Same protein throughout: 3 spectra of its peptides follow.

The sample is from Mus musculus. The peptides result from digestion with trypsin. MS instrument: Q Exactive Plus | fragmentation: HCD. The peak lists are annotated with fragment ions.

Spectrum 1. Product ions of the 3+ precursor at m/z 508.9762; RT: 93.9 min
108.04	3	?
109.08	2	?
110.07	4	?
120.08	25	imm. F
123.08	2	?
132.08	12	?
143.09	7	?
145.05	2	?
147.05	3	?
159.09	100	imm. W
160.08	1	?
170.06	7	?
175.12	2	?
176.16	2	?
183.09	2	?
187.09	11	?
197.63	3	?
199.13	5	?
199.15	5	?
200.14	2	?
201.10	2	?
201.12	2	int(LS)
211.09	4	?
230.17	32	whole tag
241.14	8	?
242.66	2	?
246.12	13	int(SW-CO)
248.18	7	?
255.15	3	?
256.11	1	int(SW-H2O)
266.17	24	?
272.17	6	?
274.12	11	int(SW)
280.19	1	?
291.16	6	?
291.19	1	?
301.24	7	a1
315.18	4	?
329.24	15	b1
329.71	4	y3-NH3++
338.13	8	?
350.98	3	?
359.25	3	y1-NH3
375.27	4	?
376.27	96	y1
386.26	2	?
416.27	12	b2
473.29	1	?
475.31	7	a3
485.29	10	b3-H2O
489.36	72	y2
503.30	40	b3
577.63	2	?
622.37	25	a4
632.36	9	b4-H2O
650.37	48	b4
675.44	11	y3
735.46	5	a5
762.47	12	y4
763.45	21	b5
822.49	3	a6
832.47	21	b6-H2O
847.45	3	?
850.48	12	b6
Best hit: (tmt)-VSSFLSWIK(tmt)
Posterior probability: 99%
Also possible: n/a

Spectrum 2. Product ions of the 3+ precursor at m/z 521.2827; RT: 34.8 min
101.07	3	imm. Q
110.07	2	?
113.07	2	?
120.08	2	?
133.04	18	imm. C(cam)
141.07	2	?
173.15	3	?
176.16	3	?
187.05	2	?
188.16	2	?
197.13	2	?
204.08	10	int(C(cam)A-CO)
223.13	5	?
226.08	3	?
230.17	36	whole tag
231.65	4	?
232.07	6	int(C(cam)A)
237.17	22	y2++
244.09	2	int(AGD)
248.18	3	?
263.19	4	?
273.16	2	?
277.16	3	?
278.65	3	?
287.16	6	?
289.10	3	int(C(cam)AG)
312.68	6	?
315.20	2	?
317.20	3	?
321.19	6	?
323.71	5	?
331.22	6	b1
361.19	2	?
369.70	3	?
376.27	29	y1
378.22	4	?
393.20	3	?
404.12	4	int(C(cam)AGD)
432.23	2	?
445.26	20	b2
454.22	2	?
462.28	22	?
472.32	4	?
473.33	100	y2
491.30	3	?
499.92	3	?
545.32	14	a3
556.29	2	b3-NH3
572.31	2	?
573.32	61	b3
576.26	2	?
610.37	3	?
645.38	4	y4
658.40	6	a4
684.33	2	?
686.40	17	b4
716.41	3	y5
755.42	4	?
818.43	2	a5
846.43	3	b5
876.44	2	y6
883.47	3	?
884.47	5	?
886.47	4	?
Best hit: (tmt)-TNQIC(cam)AGDPK(tmt)
Posterior probability: 99%
Also possible: n/a

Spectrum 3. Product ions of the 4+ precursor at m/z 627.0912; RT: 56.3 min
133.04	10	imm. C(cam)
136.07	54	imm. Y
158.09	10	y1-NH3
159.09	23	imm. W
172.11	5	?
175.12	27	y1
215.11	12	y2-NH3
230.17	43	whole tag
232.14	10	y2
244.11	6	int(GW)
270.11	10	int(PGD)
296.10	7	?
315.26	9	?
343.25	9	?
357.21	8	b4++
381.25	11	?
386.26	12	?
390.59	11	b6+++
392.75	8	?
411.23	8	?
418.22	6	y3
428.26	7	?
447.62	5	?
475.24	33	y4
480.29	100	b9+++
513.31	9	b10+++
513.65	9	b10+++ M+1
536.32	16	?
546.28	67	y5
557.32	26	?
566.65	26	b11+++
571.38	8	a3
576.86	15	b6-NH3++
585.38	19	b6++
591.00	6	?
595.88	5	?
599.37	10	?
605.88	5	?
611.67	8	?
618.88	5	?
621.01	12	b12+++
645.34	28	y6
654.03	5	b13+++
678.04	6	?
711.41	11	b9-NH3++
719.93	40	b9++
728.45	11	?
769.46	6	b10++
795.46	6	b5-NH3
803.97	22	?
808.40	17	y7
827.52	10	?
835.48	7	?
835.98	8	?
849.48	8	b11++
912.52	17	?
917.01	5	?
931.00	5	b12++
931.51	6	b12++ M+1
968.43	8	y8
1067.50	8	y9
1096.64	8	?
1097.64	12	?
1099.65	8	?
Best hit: (tmt)-RNVNVK(tmt)PGDVC(cam)YVAGWGR
Posterior probability: 99%
Also possible: n/a

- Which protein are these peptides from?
  Granzyme B(G,H) (Gzmb, P04187).

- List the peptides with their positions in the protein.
  RNVNVKPGDVCYVAGWGR (132-149), TNQICAGDPK (184-193), VSSFLSWIK (233-241).

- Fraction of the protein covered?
  Residue count: 37 covered of 247 total (15%).